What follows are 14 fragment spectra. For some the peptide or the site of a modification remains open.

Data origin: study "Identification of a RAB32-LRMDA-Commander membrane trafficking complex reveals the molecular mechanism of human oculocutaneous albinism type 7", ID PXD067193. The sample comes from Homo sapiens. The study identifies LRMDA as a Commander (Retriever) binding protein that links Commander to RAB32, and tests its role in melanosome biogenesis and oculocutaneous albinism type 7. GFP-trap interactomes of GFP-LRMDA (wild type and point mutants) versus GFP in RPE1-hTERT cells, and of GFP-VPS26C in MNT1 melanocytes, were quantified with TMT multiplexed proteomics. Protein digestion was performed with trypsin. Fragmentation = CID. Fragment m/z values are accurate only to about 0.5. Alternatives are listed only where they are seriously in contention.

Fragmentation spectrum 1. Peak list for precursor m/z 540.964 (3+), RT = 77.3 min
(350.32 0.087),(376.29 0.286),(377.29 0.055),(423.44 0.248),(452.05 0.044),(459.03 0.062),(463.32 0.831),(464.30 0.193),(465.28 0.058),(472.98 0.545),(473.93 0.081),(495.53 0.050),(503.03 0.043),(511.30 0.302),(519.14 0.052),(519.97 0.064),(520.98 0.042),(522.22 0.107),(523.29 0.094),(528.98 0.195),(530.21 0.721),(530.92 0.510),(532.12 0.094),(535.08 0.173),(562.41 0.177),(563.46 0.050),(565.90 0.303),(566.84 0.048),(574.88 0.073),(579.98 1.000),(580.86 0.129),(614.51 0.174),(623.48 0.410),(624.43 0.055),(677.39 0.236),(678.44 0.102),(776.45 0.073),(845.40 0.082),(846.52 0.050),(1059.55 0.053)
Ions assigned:
376.29 y1 +K[TMT6plex]
463.32 y2 +S
562.41 y3 +V
677.39 y4 +D
776.45 y5 +V
845.40 b4
423.44 b4++
472.98 b5++ +V
1059.55 b6 +D
579.98 b7++ +V
623.48 b8++ +S
614.51 b8-H2O++
530.21 b6++ or b2
535.08 precursor-H2O+++
377.29 y1 iso1
464.30 y2 iso1
563.46 y3 iso1
678.44 y4 iso1
846.52 b4 iso1
Ranking: {"[TMT6plex]-HYWEVDVSK[TMT6plex]": 0.99}

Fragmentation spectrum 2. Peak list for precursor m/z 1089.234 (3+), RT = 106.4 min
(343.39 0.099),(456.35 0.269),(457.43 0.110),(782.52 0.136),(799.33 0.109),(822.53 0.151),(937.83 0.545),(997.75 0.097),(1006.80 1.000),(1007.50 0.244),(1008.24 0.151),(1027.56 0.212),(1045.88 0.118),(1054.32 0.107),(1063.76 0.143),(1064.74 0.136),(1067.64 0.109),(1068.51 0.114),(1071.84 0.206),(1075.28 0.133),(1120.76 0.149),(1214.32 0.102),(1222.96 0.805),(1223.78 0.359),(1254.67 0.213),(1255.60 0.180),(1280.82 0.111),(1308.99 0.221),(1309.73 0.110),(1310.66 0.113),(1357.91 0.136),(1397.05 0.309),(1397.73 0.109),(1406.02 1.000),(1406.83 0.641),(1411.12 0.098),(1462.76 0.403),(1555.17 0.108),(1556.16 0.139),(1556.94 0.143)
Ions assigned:
1027.56 y11
1310.66 y14 +PGE
782.52 y16++ +PR
1006.80 y20++
1222.96 y24++
1308.99 y26++ +GD
1406.02 y28++ +PP
937.83 y28+++
343.39 b1 +[TMT6plex]-L
456.35 b2 +L
822.53 b6
1254.67 b10
1411.12 b26++
997.75 y20-H2O++
457.43 b2 iso1
1255.60 b10 iso1
Ranking: {"[TMT6plex]-LLPPGDTSEDSLFTPRPGEGSAPGVLPSSR": 0.90}

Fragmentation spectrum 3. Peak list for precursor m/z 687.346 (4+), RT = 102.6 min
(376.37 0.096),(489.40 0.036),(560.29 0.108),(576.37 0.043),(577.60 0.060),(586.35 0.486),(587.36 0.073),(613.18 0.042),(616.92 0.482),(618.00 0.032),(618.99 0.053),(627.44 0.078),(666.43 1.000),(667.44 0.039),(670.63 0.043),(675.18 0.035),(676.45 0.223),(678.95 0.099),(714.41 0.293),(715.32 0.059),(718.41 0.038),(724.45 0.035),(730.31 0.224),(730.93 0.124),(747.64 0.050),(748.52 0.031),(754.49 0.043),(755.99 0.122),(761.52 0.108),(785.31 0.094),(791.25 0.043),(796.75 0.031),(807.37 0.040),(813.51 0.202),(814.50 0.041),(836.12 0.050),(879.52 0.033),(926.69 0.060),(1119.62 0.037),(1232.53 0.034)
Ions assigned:
376.37 y1 +K[TMT6plex]
576.37 y3 +SI
627.44 b10++
755.99 b12++ +QE
Ranking: {"[TMT6plex]-DGSC[Carbamidomethyl]GVSYVVQEPGDYEVSIK[TMT6plex]": 0.90}

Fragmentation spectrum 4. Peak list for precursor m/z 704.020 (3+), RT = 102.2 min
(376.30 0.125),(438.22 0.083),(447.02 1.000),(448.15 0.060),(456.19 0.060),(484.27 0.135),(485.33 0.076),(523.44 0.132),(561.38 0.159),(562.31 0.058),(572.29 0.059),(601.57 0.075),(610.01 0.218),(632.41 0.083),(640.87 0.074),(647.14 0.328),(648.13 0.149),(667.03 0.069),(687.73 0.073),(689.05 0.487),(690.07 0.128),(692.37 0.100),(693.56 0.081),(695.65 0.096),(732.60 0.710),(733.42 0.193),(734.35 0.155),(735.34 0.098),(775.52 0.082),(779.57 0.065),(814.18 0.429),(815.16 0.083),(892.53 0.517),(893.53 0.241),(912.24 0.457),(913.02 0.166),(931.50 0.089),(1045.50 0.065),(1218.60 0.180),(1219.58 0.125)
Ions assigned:
376.30 y1 +K[TMT6plex]
561.38 y3 +NA
632.41 y4 +A
892.53 y6 +PY
447.02 y6++
689.05 y12++
732.60 y13++ +S
814.18 y14++ +Y
912.24 y16++ +PV
484.27 b4
647.14 b5 +Y
1218.60 b12
610.01 b12++
775.52 b15++ +PYA
1045.50 b10-NH3
456.19 a4
562.31 y3 iso1
648.13 b5 iso1
893.53 y6 iso1
1219.58 b12 iso1
Ranking: {"[Acetyl]-MNPVYSPGSSGVPYANAK[TMT6plex]": 0.99}

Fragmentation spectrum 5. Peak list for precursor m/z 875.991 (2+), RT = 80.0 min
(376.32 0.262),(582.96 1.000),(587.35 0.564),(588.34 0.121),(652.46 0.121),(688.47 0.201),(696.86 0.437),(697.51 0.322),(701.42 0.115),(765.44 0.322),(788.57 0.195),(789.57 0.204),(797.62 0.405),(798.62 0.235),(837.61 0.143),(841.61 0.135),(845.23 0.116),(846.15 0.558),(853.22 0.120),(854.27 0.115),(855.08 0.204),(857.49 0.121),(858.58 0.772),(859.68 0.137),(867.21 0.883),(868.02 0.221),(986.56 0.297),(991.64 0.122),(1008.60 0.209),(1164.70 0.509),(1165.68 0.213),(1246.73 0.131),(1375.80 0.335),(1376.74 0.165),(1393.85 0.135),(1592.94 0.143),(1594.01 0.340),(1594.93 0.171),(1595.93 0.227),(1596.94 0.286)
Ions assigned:
376.32 y1 +K[TMT6plex]
652.46 y3 +FE
765.44 y4 +L
1008.60 y6 +NE
1164.70 y7 +R
582.96 y7++
696.86 y9++ +LD
587.35 b3 +[TMT6plex]-ELD
857.49 b5 +RN
986.56 b6 +E
1246.73 b8 +LF
1375.80 b9 +E
991.64 y6-NH3
867.21 precursor-H2O++
588.34 b3 iso1
1165.68 y7 iso1
1376.74 b9 iso1
Ranking: {"[TMT6plex]-ELDRNELFEK[TMT6plex]": 0.99}

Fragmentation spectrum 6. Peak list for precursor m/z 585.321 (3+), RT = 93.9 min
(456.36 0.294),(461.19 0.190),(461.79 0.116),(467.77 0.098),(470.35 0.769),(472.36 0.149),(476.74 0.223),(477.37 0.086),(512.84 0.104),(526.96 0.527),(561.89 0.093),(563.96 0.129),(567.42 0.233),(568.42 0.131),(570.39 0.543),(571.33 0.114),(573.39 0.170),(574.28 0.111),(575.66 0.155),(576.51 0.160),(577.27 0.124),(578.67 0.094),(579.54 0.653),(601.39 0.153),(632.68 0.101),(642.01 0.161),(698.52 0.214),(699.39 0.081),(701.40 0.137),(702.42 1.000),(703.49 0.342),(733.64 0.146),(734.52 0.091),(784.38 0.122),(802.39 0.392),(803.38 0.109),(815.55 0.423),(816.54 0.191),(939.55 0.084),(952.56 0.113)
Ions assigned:
472.36 y4
601.39 y5 +E
702.42 y6 +T
815.55 y7 +L
952.56 y8 +H
476.74 y8++
570.39 b3 +[TMT6plex]-QPD
701.40 b4 +M
802.39 b5 +T
939.55 b6 +H
470.35 b6++
526.96 b7++ +L
698.52 b10++ +TEL
784.38 b5-H2O
579.54 precursor-H2O+++
571.33 b3 iso1
703.49 y6 iso1
803.38 b5 iso1
816.54 y7 iso1
Ranking: {"[TMT6plex]-QPDMTHLTELALR": 0.99}

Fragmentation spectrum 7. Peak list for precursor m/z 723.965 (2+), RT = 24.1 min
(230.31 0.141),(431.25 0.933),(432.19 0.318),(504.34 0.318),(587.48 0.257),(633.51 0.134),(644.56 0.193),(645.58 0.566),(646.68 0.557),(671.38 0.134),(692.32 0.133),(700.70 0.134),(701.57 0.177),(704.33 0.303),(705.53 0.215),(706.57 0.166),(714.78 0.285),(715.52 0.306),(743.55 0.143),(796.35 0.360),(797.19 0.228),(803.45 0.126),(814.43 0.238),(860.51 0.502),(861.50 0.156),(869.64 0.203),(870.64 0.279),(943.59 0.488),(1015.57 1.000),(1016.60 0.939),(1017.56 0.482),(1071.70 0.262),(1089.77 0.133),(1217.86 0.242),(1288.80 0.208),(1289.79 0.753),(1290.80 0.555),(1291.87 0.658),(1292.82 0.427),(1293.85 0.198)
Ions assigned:
504.34 y2 +QK[TMT6plex]
633.51 y3 +E
704.33 y4 +A
803.45 y5 +V
860.51 y6 +G
431.25 y6++
587.48 b1 +[TMT6plex]-K[TMT6plex]
644.56 b2 +G
743.55 b3 +V
814.43 b4 +A
943.59 b5 +E
1071.70 b6 +Q
714.78 precursor-H2O++
861.50 y6 iso1
Ranking: {"[TMT6plex]-K[TMT6plex]GVAEQK[TMT6plex]": 0.99}

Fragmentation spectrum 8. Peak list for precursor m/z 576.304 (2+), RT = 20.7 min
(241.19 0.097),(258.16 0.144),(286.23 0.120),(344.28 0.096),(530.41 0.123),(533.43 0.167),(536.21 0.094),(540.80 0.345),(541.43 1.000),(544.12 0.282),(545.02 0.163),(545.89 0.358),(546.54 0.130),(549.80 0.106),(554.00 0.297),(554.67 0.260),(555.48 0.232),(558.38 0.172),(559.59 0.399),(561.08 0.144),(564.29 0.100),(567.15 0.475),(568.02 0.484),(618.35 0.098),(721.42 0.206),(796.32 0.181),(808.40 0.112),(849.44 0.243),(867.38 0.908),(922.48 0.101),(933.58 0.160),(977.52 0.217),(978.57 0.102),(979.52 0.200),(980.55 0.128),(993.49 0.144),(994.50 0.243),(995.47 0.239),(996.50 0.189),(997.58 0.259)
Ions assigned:
808.40 y6
344.28 b1 +[TMT6plex]-N
721.42 b4 +TEF
849.44 b5 +Q
977.52 b6 +Q
286.23 y2-NH3
567.15 precursor-H2O++
978.57 b6 iso1
Ranking: {"[TMT6plex]-NTEFQQR": 0.90}

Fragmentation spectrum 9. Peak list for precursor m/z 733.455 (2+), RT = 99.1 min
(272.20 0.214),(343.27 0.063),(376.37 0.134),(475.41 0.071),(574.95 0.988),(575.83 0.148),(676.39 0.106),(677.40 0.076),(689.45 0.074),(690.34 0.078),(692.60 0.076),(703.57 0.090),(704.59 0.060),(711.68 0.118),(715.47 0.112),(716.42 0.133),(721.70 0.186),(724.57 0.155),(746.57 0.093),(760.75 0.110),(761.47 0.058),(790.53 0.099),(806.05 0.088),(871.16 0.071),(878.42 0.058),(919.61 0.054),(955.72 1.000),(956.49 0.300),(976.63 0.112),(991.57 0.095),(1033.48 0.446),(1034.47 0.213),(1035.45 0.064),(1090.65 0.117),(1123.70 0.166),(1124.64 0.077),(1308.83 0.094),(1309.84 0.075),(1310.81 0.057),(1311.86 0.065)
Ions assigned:
376.37 y1 +K[TMT6plex]
475.41 y2 +V
689.45 y4 +TL
790.53 y5 +T
919.61 y6 +E
976.63 y7 +G
1123.70 y8 +F
343.27 b1 +[TMT6plex]-L
676.39 b4 +FGE
878.42 b6 +TT
991.57 b7 +L
1090.65 b8 +V
724.57 precursor-H2O++
1124.64 y8 iso1
Ranking: {"[TMT6plex]-LFGETTLVK[TMT6plex]": 0.99}

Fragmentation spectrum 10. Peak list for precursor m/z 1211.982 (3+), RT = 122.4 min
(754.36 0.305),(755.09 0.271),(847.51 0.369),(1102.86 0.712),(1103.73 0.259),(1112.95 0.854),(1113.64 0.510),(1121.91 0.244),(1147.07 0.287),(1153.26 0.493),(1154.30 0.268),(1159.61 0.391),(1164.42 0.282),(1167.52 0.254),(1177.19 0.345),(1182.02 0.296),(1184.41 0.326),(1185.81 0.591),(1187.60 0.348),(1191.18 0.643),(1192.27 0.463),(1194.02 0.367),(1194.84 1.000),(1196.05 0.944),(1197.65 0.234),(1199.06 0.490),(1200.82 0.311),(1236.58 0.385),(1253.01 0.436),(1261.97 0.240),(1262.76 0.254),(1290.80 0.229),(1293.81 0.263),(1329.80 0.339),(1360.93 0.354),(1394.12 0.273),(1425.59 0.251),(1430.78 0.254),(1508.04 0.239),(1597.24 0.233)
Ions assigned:
847.51 y7
1261.97 y9 +GK[TMT6plex]
1360.93 y10 +V
1508.04 y11 +F
1102.86 y17++
1153.26 y18++ +T
1597.24 y27++
1329.80 b11
1430.78 b12 +T
1187.60 b20++
1394.12 b22++ +GK[TMT6plex]
Ranking: {"[TMT6plex]-IVSGEAESVEVTPENLQDFVGK[TMT6plex]PVFTVER": 0.90}

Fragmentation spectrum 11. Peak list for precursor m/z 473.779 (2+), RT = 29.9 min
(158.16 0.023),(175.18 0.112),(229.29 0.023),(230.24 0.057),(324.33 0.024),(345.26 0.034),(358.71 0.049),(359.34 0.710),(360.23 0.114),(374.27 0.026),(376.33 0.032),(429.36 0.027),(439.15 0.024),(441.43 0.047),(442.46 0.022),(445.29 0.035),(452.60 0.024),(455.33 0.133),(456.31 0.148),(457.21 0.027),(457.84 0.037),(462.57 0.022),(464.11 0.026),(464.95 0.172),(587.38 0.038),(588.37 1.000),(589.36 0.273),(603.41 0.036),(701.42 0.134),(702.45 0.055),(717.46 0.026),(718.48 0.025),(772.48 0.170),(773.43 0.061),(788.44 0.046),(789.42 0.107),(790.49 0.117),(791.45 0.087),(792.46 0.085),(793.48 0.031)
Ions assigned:
175.18 y1 +R
359.34 y3 +LA
374.27 b2 +[TMT6plex]-GS
588.37 b4 +VD
701.42 b5 +L
772.48 b6 +A
158.16 y1-NH3
455.33 b3-H2O
445.29 a3
456.31 y4-H2O or b3-NH3
464.95 precursor-H2O++
360.23 y3 iso1
589.36 b4 iso1
702.45 b5 iso1
773.43 b6 iso1
Ranking: {"[TMT6plex]-GSVDLAR": 0.90}

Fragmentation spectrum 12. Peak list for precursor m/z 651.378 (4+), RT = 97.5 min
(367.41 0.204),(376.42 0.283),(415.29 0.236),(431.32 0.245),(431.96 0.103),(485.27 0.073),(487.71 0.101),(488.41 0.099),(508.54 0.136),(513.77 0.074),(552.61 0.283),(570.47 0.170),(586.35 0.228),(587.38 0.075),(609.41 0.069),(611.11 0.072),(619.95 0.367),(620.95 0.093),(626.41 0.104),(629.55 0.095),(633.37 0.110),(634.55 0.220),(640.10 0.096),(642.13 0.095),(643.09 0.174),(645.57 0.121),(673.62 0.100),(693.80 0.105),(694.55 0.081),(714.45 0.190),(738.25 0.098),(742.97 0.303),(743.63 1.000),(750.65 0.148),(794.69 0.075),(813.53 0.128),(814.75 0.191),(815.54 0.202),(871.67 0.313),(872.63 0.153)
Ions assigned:
376.42 y1 +K[TMT6plex]
367.41 y2++ +K[TMT6plex]
431.32 y3++ +Q
673.62 y7++
738.25 y8++ +E
794.69 y9++ +L
629.55 b9++
693.80 b10++ +E
750.65 b11++ +L
871.67 b13++ +EL
Ranking: {"[TMT6plex]-EQQESLALEELELQK[TMT6plex]K[TMT6plex]": 0.99}

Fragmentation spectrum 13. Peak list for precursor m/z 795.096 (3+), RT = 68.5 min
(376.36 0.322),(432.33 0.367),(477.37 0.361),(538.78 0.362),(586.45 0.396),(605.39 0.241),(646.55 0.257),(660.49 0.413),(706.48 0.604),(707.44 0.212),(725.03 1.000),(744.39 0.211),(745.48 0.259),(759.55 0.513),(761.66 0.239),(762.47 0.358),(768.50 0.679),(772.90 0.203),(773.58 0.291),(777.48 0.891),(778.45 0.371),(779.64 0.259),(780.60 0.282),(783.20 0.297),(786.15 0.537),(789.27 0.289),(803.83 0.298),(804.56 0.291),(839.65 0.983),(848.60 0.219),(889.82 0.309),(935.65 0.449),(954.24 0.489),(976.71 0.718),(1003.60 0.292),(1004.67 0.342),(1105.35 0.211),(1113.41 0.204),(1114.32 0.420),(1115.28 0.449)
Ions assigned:
376.36 y1 +K[TMT6plex]
477.37 y2 +T
605.39 y3 +Q
706.48 y4 +T
777.48 y5 +A
848.60 y6 +A
935.65 y7 +S
976.71 y14++
432.33 b2 +[TMT6plex]-SD
538.78 b6++
660.49 b8++ +GW
725.03 b9++ +E
768.50 b10++ +S
803.83 b11++ +A
839.65 b12++ +A
889.82 b13++ +T
954.24 b14++ +Q
1004.67 b15++ +T
759.55 b10-H2O++ or y5-H2O
707.44 y4 iso1
778.45 y5 iso1
Ranking: {"[TMT6plex]-SDK[TMT6plex]GTEGWESAATQTK[TMT6plex]": 0.99}

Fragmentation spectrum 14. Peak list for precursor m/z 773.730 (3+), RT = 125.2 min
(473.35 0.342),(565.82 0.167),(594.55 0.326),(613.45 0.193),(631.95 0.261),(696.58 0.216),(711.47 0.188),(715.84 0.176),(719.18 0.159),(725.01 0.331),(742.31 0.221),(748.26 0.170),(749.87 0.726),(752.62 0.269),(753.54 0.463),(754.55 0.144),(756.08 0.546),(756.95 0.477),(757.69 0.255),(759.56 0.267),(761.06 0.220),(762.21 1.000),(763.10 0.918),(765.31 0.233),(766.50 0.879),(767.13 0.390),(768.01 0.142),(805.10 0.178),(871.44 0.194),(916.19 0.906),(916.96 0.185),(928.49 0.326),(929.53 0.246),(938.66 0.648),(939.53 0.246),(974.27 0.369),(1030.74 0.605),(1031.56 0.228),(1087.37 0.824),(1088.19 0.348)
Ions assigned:
711.47 y7
871.44 y8 +C[Carbamidomethyl]
928.49 y9 +G
631.95 b10++
696.58 b11++ +E
725.01 b12++ +G
805.10 b13++ +C[Carbamidomethyl]
938.66 b16++ +PAV
974.27 b17++ +A
1030.74 b18++ +L
1087.37 b19++ +I
715.84 b12-H2O++
929.53 y9 iso1
Ranking: {"[TMT6plex]-FTTPIEETGGEGC[Carbamidomethyl]PAVALIQ": 0.60, "something unlisted": 0.40}